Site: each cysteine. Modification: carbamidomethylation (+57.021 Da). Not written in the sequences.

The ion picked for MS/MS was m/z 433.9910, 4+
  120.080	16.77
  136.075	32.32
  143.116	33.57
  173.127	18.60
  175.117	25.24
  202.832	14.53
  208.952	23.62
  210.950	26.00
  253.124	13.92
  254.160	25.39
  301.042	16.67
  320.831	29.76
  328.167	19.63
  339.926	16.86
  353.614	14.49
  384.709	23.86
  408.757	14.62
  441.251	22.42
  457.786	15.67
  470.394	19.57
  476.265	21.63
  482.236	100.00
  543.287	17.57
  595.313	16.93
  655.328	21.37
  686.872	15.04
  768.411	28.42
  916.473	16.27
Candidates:
#1 RPHTYLLSIGIGSYR, probability 0.99
Modified residues: none | Calculated mass: 1731.9420 Da | Error: -4.1 ppm | Matched intensity: 48% | Bonds covered: 7 of 14 | From protein: Peptidase C14 caspase domain-containing protein (NITMOv2_3684, A0A0K2GGK9) | Species: Nitrospira moscoviensis | Residues the ladder does not order: R1-P2, H3-Y5, S8-G10, G12-Y14
Marked peaks:
482.24: y4
136.08: immonium Y
768.41: b6
254.16: b2
175.12: y1
384.71: b6++
441.25: b7++
655.33: b5
328.17: b5++
595.31: y5

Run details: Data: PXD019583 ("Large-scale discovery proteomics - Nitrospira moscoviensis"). Origin (species): Nitrospira moscoviensis. The peptides come from proteins digested with trypsin. The peptides were measured on Q Exactive.